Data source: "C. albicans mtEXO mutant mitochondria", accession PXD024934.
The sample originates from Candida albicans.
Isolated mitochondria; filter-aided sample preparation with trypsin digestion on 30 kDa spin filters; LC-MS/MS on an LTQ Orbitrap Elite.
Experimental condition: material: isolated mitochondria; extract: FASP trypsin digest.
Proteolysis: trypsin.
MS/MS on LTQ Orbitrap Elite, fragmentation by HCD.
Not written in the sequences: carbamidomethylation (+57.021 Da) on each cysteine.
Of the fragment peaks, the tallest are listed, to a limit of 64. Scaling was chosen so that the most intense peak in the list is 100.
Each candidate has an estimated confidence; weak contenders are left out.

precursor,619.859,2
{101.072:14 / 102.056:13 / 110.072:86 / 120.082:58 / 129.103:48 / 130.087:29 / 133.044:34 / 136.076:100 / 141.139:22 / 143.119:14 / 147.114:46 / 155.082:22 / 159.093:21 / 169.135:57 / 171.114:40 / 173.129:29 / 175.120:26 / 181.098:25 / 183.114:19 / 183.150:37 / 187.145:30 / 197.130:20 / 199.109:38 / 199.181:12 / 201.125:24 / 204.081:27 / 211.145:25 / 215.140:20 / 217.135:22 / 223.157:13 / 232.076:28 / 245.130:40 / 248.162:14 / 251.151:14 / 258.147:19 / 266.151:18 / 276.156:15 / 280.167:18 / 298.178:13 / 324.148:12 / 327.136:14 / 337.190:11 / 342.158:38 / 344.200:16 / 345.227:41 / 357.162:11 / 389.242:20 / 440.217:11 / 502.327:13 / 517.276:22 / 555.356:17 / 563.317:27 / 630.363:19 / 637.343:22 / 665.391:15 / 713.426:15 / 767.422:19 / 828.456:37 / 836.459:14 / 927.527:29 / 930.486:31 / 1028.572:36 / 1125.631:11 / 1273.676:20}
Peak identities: immonium E 102.06 | y1-H2O+ 129.10 | y1-NH3+ 130.09 | immonium Y 136.08 | y1+ 147.11 | a2+ 183.15 | b2+ 211.15 | y2-H2O+ 258.15 | y2+ 276.16 | internal PTV-H2O 280.17 | internal PTV 298.18 | y3+ 389.24 | y4+ 502.33 | y9++ 563.32 | y5+ 665.39 | y6+ 828.46 | y7+ 927.53 | y8+ 1028.57 | y9+ 1125.63
First choice: IPTVYYLLEK
Conf.: firm, 99%
PTMs: none | Monoisotopic mass: 1237.6958 Da | Backbone bonds with an ion: 9 of 9 | Measured neutral mass: 1237.703 Da